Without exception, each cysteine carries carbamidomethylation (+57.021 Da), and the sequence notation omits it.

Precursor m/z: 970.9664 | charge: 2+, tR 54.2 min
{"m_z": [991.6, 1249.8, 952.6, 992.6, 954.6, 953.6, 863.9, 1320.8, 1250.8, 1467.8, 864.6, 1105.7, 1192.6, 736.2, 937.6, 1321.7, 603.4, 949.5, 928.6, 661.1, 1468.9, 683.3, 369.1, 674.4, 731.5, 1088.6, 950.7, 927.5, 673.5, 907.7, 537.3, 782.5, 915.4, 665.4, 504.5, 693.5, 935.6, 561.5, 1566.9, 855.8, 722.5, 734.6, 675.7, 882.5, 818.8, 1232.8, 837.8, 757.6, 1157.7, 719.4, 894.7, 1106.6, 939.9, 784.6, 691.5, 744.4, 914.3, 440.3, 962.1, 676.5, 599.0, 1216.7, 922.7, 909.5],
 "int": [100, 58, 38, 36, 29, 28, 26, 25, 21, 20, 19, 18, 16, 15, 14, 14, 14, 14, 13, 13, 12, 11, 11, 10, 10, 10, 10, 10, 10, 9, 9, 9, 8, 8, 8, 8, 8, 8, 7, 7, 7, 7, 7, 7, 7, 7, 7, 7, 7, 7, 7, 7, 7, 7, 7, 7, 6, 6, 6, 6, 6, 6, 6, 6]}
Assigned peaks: b5-H2O = 603.4 | y13²⁺ = 661.1 | b6-H2O = 674.4 | b7-H2O = 731.5 | y14²⁺ = 734.6 | y16²⁺ = 863.9 | y8 = 894.7 | a9 = 922.7 | p-H2O²⁺ = 962.1 | y9 = 991.6 | y9+i = 992.6 | y10-NH3 = 1088.6 | y10 = 1105.7 | y10+i = 1106.6 | y11 = 1192.6 | y12-NH3 = 1232.8 | y12 = 1249.8 | y12+i = 1250.8 | y13 = 1320.8 | y13+i = 1321.7 | y14 = 1467.8 | y14+i = 1468.9 | y15 = 1566.9
Call: TICVFAGSNPGGNEAYKR - 99%
Mods: only the fixed ones | Calculated mass: 1939.9210 Da | Precursor error: -1.4 ppm | Intensity explained: 52% | Backbone bonds with an ion: 9 of 17 | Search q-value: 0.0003 | From protein: LOG family protein YvdD (yvdD, O06986) | Measured neutral mass: 1939.918 Da | Order taken from the database: T1-I2, G11-R18

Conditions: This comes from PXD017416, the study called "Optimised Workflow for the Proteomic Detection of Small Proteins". Taxon: Bacillus subtilis subsp. subtilis str. 168. The sample: strain: 168 trp+; material: cells; extract: trypsin digest; method: LTQ Orbitrap Elite, CID. The protease used was trypsin. MS2 fragmentation method: CID. Fragments were measured at unit resolution, so match them within 0.5 m/z.